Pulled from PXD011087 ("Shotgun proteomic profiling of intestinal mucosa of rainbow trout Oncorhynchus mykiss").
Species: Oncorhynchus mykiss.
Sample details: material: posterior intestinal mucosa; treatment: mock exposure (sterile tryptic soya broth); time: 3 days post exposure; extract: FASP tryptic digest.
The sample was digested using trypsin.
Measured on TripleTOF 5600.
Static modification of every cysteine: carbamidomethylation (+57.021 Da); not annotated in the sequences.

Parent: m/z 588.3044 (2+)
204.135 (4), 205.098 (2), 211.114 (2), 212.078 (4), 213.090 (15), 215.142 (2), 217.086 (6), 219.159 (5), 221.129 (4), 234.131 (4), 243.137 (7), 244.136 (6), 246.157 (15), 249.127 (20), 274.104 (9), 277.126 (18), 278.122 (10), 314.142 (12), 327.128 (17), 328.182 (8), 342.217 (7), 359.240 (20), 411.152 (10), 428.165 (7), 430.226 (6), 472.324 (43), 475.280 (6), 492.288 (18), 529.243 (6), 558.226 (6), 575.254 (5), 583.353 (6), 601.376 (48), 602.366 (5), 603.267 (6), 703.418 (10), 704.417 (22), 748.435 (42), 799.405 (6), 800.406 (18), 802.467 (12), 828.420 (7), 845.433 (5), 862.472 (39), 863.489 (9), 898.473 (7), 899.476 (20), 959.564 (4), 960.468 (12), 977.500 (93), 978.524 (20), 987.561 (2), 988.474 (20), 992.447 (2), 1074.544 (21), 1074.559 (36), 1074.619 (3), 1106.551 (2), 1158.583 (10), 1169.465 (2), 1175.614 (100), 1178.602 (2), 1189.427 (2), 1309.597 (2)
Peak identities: 246.16 (y2 +AR), 359.24 (y3 +L), 472.32 (y4 +L), 601.38 (y5 +E), 748.44 (y6 +F), 862.47 (y7 +N), 977.50 (y8 +D), 1074.56 (y9 +P), 575.25 (b5), 342.22 (y3-NH3), 583.35 (y5-H2O), 960.47 (y8-NH3), 411.15 (b4-NH3), 558.23 (b5-NH3), 327.13 (int PDN)
First choice: TPDNFELLAR, almost certain
Modifications: none
Chemical formula: C52H82N14O17
Calculated monoisotopic mass: 1174.5982 Da
Explained intensity: 44%
Bonds covered: 8 of 9
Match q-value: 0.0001
Neutral mass: 1174.594 Da
Order not shown by the fragments: A9-R10